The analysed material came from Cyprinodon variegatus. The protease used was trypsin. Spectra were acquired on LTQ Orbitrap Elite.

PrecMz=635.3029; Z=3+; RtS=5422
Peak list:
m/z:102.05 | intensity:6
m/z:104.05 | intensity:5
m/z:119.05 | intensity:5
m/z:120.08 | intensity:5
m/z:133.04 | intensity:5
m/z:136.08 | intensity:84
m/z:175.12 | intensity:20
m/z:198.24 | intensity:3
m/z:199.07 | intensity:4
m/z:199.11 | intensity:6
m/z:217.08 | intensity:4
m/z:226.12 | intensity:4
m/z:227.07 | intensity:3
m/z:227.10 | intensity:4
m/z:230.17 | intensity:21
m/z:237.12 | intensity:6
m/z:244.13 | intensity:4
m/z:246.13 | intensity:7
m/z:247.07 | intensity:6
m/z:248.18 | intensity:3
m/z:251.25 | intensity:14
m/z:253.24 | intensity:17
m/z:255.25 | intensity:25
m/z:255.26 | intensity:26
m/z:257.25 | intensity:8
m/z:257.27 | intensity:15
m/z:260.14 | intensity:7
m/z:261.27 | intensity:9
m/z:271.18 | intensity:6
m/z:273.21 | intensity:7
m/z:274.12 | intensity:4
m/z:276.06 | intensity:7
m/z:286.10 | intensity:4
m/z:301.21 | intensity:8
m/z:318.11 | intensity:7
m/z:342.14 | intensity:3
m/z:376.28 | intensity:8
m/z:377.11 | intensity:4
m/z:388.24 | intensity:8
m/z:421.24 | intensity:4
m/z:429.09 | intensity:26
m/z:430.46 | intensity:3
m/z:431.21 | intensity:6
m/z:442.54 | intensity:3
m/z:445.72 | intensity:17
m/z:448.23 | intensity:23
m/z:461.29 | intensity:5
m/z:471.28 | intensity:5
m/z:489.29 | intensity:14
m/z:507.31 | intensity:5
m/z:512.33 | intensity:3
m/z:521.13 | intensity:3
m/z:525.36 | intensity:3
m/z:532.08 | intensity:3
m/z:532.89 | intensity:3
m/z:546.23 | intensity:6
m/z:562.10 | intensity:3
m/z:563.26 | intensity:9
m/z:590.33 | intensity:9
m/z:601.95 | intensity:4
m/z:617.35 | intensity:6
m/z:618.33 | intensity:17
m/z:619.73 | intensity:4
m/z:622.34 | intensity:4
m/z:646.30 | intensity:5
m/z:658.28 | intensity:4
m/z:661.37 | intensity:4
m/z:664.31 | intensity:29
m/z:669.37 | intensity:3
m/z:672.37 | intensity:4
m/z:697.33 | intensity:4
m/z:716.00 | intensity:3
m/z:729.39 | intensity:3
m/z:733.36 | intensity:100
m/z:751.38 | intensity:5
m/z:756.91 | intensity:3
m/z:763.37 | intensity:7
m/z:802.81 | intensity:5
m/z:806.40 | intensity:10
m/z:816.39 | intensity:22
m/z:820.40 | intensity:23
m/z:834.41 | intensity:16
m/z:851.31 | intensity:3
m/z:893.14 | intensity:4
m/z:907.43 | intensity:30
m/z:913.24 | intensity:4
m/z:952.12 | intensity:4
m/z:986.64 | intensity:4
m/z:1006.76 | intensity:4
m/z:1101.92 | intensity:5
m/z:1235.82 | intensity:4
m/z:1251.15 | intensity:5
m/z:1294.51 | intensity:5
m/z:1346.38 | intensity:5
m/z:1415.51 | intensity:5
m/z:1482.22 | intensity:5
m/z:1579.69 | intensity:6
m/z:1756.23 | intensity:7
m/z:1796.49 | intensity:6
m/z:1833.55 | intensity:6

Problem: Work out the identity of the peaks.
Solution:
  102.05 Imm-E
  133.04 Imm-C(cam)
  136.08 Imm-Y
  175.12 y1
  199.07 internal-DT-H2O
  217.08 internal-DT
  226.12 internal-SGV-H2O
  230.17 tag ion
  244.13 internal-SGV
  246.13 internal-C(cam)I-CO
  271.18 y2-NH3
  273.21 a1
  274.12 internal-C(cam)I
  276.06 internal-DC(cam)
  301.21 b1
  377.11 internal-TDC(cam)
  388.24 b2
  431.21 y3-NH3
  448.23 y3
  461.29 a3
  471.28 b3-H2O
  489.29 b3
  546.23 y4-NH3
  563.26 y4
  590.33 a4
  618.33 b4
  646.30 y5-H2O
  664.31 y5
  733.36 b5
  763.37 y6
  806.40 a6
  816.39 b6-H2O
  820.40 y7
  834.41 b6
  907.43 y8

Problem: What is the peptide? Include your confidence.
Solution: (tmt)-ASTEDTYSGVTDC(cam)IR, very strong

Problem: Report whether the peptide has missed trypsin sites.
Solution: No, none.

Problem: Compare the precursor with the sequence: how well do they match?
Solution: m/z calculated: 635.3017. Resulting error: +1.9 ppm.

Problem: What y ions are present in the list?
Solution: y1, y3, y4, y5, y6, y7 and y8.